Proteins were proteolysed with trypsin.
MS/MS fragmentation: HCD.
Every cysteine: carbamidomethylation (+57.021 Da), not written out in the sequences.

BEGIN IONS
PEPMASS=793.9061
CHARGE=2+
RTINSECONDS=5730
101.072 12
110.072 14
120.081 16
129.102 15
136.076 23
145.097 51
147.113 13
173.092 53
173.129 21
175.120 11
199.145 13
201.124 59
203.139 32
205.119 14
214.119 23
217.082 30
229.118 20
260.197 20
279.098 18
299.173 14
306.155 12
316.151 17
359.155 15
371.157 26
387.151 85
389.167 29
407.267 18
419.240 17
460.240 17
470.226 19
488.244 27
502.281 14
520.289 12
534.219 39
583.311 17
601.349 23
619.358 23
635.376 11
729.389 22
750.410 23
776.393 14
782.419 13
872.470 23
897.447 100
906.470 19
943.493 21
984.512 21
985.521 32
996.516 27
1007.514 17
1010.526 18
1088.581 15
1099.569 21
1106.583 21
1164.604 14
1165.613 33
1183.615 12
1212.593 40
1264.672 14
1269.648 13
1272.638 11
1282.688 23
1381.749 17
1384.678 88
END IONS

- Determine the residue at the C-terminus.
  Alanine, i.e. A.

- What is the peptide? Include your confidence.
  {"TASEVPAHLTVYDIA": 0.99}

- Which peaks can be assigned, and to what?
  110.072 H immonium
136.076 Y immonium
145.097 a2
173.092 b2
203.139 y2
306.155 int(PAH)
316.151 int(SEV)
371.157 b4-H2O
389.167 b4
419.240 int(PAHL)
470.226 b5-H2O
520.289 int(PAHLT)
619.358 int(PAHLTV)
906.470 b9
984.512 y9-H2O
1007.514 b10
1088.581 b11-H2O
1106.583 b11
1269.648 b12
1384.678 b13

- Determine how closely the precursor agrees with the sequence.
  The error is -0.7 ppm relative to the theoretical m/z of 793.9067.

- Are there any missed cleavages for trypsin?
  None were missed.